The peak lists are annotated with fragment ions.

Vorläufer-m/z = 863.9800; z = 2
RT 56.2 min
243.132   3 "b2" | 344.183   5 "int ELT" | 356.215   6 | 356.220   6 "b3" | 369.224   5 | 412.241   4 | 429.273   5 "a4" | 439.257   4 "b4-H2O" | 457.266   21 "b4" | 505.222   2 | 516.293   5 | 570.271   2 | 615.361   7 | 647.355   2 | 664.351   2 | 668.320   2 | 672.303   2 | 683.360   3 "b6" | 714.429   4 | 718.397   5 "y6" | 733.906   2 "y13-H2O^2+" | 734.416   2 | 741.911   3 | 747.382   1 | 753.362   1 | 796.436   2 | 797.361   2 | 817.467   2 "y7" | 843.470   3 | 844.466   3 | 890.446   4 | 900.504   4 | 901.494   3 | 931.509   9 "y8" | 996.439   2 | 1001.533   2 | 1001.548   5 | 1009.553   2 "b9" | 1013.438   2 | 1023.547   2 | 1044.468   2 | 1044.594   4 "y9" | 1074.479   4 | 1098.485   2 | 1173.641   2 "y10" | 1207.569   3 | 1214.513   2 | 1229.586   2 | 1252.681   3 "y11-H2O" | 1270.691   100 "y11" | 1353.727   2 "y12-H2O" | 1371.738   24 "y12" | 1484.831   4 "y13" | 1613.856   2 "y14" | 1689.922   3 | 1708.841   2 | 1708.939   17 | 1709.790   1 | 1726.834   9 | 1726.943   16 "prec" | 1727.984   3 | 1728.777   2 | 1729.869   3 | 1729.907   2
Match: IELTPEINVDEILTK
How sure: 99%
PTMs: none
Elemental formula: C77H131N17O27
Error: +3.1 ppm
Share of listed intensity explained: 61%
Protein match: Phosphoglucosamine mutase (glmM, A0A3M7TDI4)
Protein positions: 383-397
Measured neutral mass: 1725.945 Da
Residues the ladder does not order: D10-K15

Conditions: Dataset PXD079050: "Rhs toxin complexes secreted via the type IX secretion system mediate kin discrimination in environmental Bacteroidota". The sample originates from Chryseobacterium nematophagum. Conditions of this sample: material: culture supernatant (secreted proteins); time: overnight culture; extract: TCA precipitation. The sample was digested using trypsin. The mass spectrometer used for acquisition was timsTOF HT.